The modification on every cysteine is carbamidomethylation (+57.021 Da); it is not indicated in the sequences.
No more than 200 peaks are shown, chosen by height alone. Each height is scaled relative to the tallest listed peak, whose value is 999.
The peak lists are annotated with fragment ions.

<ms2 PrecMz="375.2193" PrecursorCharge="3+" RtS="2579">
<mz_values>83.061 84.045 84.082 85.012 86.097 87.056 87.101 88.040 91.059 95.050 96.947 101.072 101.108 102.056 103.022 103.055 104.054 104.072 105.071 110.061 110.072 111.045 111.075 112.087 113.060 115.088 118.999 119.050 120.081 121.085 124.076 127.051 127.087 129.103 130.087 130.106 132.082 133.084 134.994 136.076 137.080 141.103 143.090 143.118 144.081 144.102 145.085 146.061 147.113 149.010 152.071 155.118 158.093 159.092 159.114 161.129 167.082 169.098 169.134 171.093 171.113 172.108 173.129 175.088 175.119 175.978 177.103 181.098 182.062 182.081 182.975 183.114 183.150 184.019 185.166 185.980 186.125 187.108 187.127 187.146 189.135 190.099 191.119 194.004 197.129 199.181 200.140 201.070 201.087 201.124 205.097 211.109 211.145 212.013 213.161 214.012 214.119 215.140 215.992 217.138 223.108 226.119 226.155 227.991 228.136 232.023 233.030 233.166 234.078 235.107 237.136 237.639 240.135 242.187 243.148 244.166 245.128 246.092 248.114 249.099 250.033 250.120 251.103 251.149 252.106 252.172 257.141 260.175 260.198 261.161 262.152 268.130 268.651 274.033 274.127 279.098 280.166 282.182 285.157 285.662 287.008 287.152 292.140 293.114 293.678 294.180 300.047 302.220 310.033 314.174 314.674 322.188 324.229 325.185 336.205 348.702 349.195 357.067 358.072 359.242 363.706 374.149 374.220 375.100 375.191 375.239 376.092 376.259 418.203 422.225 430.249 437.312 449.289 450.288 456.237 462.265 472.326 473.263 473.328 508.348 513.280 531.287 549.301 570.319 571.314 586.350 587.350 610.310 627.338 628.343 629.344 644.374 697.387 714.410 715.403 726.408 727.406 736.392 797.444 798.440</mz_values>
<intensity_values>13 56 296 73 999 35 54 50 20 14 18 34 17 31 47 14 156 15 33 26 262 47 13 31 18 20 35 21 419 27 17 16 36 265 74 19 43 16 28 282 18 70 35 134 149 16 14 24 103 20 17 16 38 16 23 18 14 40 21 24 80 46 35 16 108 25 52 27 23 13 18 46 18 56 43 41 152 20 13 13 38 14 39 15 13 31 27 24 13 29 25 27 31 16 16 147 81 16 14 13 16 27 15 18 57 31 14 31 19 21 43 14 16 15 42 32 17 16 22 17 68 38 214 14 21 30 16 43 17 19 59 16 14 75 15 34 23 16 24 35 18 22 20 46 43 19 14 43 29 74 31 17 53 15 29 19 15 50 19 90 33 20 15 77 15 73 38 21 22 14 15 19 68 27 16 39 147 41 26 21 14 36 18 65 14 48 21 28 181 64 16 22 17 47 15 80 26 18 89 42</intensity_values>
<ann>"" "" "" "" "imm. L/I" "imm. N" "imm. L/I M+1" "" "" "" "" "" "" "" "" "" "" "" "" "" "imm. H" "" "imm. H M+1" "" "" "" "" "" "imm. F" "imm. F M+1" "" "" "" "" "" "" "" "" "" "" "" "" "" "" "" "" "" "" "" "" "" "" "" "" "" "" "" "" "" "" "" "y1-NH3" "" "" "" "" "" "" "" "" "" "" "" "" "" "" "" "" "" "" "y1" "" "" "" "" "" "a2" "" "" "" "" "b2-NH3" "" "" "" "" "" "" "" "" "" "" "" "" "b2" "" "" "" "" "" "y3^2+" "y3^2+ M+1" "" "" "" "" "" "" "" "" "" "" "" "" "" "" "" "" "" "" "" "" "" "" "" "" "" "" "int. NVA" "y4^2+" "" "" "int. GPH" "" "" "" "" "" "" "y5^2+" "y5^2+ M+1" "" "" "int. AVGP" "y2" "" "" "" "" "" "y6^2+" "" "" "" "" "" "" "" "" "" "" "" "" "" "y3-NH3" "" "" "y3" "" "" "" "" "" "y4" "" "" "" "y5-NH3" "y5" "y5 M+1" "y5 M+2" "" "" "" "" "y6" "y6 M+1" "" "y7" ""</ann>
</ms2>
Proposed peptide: INVAVGPHFR[Methyl] [moderate]
Precursor neutral mass: 1122.636 Da

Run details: The study covers Candidatus Kuenenia stuttgartensis and Candidatus Brocadia sapporoensis. Bead-beating lysis, TCA precipitation, reduction/alkylation, trypsin digestion, HLB desalting, optional ZIC glycopeptide enrichment or in-gel digestion; nanoLC C18 on Q Exactive Plus, DDA top10 (MS2 17K or 140K resolution). Sample conditions: material: enrichment culture biomass. Digestion enzyme: trypsin. Fragmentation was carried out by HCD.